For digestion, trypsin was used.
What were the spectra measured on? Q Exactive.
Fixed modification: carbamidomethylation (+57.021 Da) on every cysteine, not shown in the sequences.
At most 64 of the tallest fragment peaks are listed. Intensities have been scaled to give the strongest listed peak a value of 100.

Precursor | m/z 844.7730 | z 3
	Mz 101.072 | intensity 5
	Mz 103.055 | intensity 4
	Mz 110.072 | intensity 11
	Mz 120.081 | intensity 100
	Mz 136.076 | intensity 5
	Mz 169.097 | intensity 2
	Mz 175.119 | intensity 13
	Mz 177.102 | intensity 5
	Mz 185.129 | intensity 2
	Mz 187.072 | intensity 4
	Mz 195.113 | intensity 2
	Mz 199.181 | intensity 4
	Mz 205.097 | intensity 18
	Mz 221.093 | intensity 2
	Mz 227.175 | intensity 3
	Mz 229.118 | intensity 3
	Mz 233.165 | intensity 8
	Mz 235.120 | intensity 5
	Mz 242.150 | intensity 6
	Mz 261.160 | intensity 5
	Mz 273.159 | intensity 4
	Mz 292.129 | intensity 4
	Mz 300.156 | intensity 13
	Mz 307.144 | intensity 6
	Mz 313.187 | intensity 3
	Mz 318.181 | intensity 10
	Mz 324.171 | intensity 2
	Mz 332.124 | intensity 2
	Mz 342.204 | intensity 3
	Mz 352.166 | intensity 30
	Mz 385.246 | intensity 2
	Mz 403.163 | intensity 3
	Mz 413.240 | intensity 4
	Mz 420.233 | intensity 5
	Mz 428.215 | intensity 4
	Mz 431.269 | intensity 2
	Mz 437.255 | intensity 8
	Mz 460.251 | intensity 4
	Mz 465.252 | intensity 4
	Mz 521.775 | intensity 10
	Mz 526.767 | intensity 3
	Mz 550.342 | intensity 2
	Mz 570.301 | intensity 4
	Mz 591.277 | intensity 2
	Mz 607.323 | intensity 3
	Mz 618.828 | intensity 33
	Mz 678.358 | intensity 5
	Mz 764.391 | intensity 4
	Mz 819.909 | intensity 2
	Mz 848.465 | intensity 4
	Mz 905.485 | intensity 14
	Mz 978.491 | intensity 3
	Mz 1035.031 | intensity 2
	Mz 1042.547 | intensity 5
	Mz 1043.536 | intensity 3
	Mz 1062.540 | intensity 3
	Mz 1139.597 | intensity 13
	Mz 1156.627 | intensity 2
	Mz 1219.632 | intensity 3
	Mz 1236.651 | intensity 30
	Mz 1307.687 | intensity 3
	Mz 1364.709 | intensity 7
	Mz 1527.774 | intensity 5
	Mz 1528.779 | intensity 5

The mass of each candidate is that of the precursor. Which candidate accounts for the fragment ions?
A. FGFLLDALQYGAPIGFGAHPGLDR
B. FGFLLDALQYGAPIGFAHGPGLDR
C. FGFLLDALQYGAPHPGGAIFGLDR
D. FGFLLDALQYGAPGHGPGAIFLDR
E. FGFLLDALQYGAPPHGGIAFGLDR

E, FGFLLDALQYGAPPHGGIAFGLDR. Per candidate, the matched b and y ions number 13 for A, 13 for B, 16 for C, 12 for D and 19 for E.

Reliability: 99%
What each peak is: 120.081 (immonium F), 618.828 (y12++), 352.166 (b3), 1236.651 (y12), 205.097 (b2), 905.485 (y9), 175.119 (y1), 1139.597 (y11), 300.156 (internal-LDA), 110.072 (immonium H), 318.181 (internal-GFL), 521.775 (y10++), 437.255 (a4), 233.165 (internal-FL-CO), 1364.709 (y14), 242.150 (internal-LQ), 101.072 (immonium Q), 1042.547 (y10), 1528.779 (y15 isotope), 1527.774 (y15), 261.160 (internal-FL), 136.076 (immonium Y), 678.358 (y6), 177.102 (a2), 235.120 (internal-PH), 199.181 (internal-LL-CO), 428.215 (internal-DALQ), 292.129 (internal-QY), 413.240 (internal-LLDA), 460.251 (y4), 465.252 (b4), 570.301 (y11++), 764.391 (b7), 187.072 (internal-DA), 848.465 (y8), 229.118 (internal-LD), 607.323 (y5), 313.187 (internal-ALQ), 342.204 (internal-LLD), 1307.687 (y13), 227.175 (internal-LL), 1219.632 (y12-NH3), 431.269 (internal-GFLL), 819.909 (y16-NH3++), 169.097 (internal-AP), 221.093 (internal-YG), 185.129 (internal-AL), 195.113 (internal-PP), 324.171 (a3)